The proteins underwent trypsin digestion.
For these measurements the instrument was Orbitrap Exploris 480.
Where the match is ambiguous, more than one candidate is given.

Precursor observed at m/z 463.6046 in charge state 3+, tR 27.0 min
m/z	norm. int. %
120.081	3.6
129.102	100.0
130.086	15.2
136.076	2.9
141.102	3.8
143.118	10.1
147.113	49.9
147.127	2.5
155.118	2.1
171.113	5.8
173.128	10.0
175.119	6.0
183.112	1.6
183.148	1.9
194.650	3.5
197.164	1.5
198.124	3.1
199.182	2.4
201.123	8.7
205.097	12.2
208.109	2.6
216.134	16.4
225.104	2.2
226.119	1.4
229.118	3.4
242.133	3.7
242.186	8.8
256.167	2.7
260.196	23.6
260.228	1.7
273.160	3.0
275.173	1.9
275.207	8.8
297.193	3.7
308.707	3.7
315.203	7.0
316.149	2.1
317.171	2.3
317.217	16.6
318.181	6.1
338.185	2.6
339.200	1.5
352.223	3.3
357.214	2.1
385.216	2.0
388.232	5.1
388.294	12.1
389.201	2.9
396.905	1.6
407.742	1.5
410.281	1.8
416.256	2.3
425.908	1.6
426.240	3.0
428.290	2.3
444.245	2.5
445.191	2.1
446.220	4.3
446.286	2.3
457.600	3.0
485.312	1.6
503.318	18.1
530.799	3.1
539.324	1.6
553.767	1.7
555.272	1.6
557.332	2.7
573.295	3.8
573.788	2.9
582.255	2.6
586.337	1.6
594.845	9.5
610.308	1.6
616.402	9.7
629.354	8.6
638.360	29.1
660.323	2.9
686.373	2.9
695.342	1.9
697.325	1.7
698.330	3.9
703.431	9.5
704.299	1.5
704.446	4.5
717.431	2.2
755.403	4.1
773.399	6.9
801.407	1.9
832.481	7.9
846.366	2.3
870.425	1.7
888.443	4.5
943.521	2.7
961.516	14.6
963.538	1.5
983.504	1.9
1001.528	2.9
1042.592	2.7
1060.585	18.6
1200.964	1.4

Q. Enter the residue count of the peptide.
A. Peptide length = 12 residues.

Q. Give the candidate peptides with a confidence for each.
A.
1) LSKVEESLDLKK | 99%

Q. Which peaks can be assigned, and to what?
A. 129.102 = y1-H2O; 147.113 = y1; 638.360 = y11^2; 1060.585 = y9; 503.318 = y4; 216.134 = int. SK; 130.086 = y1-NH3; 961.516 = y8; 388.294 = y3; 173.128 = a2; 616.402 = y5; 703.431 = y6; 594.845 = y10^2; 275.207 = y2; 242.186 = int. LK; 201.123 = b2; 629.354 = y11-H2O^2; 832.481 = y7; 315.203 = int. SKV; 773.399 = b7; 755.403 = b7-H2O; 297.193 = int. SKV-H2O; 308.707 = y5^2; 194.650 = y3^2; 229.118 = int. VE; 352.223 = y6^2; 530.799 = y9^2; 198.124 = int. SK-H2O; 457.600 = precursor-H2O^3; 1001.528 = b9; 686.373 = b6; 557.332 = b5; 1042.592 = y9-H2O; 943.521 = y8-H2O; 444.245 = int. SKVE; 428.290 = b4; 357.214 = int. KVE; 316.149 = int. SLD; 445.191 = int. VEES; 983.504 = b9-H2O; 410.281 = b4-H2O; 485.312 = y4-H2O; 425.908 = y11^3; 539.324 = b5-H2O; 586.337 = y10-NH3^2; 183.112 = b2-H2O; 339.200 = int. KVE-H2O; 407.742 = y7-H2O^2